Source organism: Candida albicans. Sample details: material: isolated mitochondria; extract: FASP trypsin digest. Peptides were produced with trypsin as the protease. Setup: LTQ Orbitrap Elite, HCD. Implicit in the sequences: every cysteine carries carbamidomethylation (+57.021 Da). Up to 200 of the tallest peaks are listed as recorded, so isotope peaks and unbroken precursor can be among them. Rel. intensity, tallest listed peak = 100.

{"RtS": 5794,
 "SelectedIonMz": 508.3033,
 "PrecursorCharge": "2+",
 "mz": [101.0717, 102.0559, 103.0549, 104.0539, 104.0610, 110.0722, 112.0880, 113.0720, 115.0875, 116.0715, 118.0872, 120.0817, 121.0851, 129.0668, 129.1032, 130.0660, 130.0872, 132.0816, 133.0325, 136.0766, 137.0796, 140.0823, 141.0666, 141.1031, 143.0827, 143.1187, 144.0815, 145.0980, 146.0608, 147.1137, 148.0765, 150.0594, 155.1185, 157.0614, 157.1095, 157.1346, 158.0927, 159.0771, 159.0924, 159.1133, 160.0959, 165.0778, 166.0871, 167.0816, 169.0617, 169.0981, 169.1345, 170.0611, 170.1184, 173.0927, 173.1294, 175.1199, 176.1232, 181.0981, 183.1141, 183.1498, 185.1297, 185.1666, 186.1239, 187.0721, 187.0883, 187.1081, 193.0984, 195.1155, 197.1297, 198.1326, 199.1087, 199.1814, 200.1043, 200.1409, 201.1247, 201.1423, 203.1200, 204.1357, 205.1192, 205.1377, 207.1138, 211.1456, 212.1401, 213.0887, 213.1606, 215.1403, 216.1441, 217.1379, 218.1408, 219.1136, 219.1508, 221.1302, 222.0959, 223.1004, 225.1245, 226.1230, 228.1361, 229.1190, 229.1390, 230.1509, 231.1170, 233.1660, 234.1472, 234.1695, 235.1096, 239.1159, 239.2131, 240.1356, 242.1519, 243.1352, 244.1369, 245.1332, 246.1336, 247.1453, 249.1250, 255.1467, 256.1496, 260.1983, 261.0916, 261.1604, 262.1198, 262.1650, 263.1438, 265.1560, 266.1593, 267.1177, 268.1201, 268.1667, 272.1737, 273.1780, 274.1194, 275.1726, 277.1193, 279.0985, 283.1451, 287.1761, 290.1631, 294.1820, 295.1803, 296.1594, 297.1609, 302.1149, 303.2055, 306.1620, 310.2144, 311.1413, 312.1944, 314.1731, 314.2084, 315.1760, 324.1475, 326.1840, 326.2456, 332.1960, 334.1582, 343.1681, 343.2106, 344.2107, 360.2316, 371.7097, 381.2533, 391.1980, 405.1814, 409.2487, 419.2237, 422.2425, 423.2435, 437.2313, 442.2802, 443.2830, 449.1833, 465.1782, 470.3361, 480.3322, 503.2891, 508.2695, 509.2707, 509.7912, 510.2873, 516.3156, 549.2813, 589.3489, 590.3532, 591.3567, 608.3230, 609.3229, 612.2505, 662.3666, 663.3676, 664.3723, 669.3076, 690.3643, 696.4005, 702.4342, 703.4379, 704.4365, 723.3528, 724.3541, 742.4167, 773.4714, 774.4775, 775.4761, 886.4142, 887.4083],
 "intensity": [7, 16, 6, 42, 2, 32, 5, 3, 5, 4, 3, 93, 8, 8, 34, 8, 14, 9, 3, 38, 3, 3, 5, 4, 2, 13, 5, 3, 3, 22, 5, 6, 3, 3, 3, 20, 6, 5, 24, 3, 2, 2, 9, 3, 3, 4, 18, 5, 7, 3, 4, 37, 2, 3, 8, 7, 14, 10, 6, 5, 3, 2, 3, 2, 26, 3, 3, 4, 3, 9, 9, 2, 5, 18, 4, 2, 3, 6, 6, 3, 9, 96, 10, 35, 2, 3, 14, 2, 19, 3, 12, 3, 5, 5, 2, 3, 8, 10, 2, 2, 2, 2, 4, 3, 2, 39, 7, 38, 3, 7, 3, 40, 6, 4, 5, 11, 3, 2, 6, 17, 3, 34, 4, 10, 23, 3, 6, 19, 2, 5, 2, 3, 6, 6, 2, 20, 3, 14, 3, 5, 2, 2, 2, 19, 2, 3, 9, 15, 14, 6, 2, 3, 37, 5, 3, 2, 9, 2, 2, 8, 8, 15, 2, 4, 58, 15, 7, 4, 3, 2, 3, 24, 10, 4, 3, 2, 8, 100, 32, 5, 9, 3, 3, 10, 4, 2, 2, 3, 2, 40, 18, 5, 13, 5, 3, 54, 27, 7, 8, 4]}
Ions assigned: 175.1199 is y1, 272.1737 is y2, 343.2106 is y3, 442.2802 is y4, 589.3489 is y5, 295.1803 is y5++, 702.4342 is y6, 773.4714 is y7, 243.1352 is b2, 314.1731 is b3, 157.1095 is y1-H2O, 158.0927 is y1-NH3, 255.1467 is y2-NH3, 326.1840 is y3-NH3, 225.1245 is b2-H2O, 296.1594 is b3-H2O, 409.2487 is b4-H2O, 102.0559 is a1, 215.1403 is a2, 141.1031 is internal-AP-CO, 157.1346 is internal-LA-CO, 169.0981 is internal-AP, 185.1297 is internal-LA, 219.1508 is internal-FV-CO, 233.1660 is internal-LF-CO, 247.1453 is internal-FV, 261.1604 is internal-LF, 268.1667 is internal-VAP, 332.1960 is internal-ALF, 360.2316 is internal-LFV, 112.0880 is imm(R-NH3), 120.0817 is imm(F), 121.0851 is imm(F) 13C, 176.1232 is y1 13C, 216.1441 is a2 13C, 234.1695 is internal-LF-CO 13C, 244.1369 is b2 13C, 256.1496 is y2-NH3 13C, 262.1650 is internal-LF 13C, 273.1780 is y2 13C, 297.1609 is b3-H2O 13C, 315.1760 is b3 13C, 344.2107 is y3 13C, 443.2830 is y4 13C, 590.3532 is y5 13C, 591.3567 is y5 13C2, 703.4379 is y6 13C, 704.4365 is y6 13C2, 774.4775 is y7 13C, 775.4761 is y7 13C2
Proposed sequence: ELALFVAPR
Confidence in the match: 0.99
Other possibilities: none close
Formula: C48H78N12O12 | Theoretical neutral mass: 1014.5862 Da | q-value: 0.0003 | Protein match: Transmembrane protein 135 N-terminal domain-containing protein (CAALFM_C106920CA, A0A1D8PDY5) | Position in protein: 389-397 | Protein's organism: Candida albicans | Order not fixed by the main ion series: E1-L2
Probable second peptide in the scan: MYDWFAGK [z=2] - 147.1137 is y1, 204.1357 is y2, 275.1726 is y3, 422.2425 is y4, 608.3230 is y5, 723.3528 is y6, 886.4142 is y7